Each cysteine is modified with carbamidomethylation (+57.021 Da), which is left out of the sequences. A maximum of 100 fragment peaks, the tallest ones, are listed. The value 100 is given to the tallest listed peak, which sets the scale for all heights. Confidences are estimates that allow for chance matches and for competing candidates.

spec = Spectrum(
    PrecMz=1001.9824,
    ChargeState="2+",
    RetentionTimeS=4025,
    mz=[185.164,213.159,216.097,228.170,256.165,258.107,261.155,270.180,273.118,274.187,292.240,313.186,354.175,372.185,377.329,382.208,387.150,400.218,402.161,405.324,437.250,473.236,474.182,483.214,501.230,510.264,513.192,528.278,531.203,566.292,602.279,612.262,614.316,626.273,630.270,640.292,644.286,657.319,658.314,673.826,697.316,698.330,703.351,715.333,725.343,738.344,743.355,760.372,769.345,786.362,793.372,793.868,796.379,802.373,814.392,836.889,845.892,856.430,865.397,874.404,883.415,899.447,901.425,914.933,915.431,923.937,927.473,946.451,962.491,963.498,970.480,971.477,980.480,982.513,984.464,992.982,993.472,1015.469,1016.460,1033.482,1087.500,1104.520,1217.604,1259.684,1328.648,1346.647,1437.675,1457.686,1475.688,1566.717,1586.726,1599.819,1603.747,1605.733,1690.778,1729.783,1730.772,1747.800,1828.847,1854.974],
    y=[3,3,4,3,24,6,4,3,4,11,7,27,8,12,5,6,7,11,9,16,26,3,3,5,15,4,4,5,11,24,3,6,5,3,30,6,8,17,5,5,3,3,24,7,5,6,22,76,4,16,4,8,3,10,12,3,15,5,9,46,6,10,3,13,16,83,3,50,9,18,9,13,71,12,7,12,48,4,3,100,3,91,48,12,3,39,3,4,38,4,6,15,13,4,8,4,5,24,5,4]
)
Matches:
- [Carbamyl]-LVGSQEELASWGHEYVR (confidence 99%)
Modifications: carbamylation on the N-terminus | Elemental formula: C88H131N25O29 | Calculated mass: 2001.9545 Da | Intensity explained: 73% | Backbone bonds with an ion: 16 of 16 | Protein: 26S proteasome non-ATPase regulatory subunit 2 (PSMD2, Q13200) | Species: Homo sapiens | Residues the ladder does not order: none
Assignments:
216.097,int SQ
228.170,a2
256.165,b2
258.107,int QE
273.118,int GSQ
274.187,y2
313.186,b3
372.185,int VGSQ
382.208,b4-18
387.150,int QEE
400.218,b4
402.161,int GSQE
437.250,y3
474.182,int SQEE
510.264,b5-18
528.278,b5
566.292,y4
640.292,b6-17
657.319,b6
673.826,y11^2
703.351,y5
738.344,y12^2
760.372,y6
786.362,b7
793.372,y13-18^2
793.868,y13-17^2
802.373,y13^2
836.889,y14-18^2
845.892,y14^2
865.397,b15^2
874.404,y15^2
899.447,b8
914.933,b16^2
915.431,y16-17^2
923.937,y16^2
946.451,y7
970.480,b9
992.982,precursor-18^2
993.472,precursor-17^2
1015.469,y8-18
1016.460,y8-17
1033.482,y8
1087.500,y9-17
1104.520,y9
1217.604,y10
1346.647,y11
1437.675,b13
1457.686,y12-18
1475.688,y12
1566.717,b14
1586.726,y13-17
1603.747,y13
1690.778,y14
1729.783,b15
1730.772,y15-17
1747.800,y15
1828.847,b16

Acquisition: Sampled organism(s): Homo sapiens. Recorded for this sample: strain: BT-474; material: cultured breast cancer cells; extract: full proteome, hydrophilic strong anion exchange fractionation; fraction: 23. Digestion of the proteins employed trypsin. Precursors were fragmented using HCD.